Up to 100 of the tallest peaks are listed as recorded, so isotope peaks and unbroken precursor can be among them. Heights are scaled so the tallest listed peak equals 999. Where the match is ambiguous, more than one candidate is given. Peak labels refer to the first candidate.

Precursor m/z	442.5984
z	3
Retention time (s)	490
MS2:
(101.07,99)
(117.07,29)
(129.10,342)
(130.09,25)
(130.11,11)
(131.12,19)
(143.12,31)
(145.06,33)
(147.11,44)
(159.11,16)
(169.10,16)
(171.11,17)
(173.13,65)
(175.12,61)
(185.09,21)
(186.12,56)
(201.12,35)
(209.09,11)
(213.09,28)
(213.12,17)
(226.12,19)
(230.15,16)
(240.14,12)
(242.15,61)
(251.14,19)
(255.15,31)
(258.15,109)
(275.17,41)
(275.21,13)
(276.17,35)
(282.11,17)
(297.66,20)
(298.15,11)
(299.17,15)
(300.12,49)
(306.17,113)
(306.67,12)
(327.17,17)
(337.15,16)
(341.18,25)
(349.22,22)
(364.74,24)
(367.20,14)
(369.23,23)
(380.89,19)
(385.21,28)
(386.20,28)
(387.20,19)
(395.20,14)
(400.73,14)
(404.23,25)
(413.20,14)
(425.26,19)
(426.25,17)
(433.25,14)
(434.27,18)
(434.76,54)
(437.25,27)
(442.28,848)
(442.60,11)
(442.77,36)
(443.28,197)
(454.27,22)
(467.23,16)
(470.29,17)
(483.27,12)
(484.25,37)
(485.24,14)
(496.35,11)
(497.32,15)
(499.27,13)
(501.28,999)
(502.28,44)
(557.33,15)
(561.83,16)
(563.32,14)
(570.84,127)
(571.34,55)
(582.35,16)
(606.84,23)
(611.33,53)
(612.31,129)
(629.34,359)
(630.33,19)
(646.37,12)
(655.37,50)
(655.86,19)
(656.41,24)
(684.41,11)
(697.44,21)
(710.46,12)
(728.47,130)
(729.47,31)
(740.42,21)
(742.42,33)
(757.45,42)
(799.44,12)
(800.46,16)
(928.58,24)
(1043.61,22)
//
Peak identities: 129.10 y1-H2O, 130.09 y1-NH3, 130.11 y1-H2O 13C, 147.11 y1, 169.10 b2-NH3, 186.12 b2, 275.21 y2, 364.74 y6++, 380.89 y10+++, 442.60 precursor+++, 467.23 b5-H2O, 485.24 b5, 561.83 y10-H2O++, 570.84 y10++, 571.34 y10++ 13C, 710.46 y6-H2O, 728.47 y6, 729.47 y6 13C, 928.58 y8, 1043.61 y9
Candidate peptides:
#1 GKPDSIPDKIKK (very likely, 90%)
Theoretical neutral mass: 1324.7715 Da
Error: +1.4 ppm
Matched intensity: 18%
Bond coverage: 7 of 11
From protein: 5-methyltetrahydropteroyltriglutamate--homocystei ne S-methyltransferase (metE, Q6M070)
Protein positions: 14-25
Taxon: Methanococcus maripaludis
Neutral mass: 1324.773 Da
Residues whose order the peaks leave open: G1-K2, P7-I10

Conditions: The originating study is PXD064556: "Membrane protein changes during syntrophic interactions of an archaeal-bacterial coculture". The study covers Nitratidesulfovibrio vulgaris str. Hildenborough and Methanococcus maripaludis S2. Experimental condition: treatment: monoculture; material: whole cells; medium: CCMA medium, anaerobic, 37 °C; time: stationary phase. The proteins had been digested by trypsin. Run on Orbitrap Exploris 480, fragmented with HCD.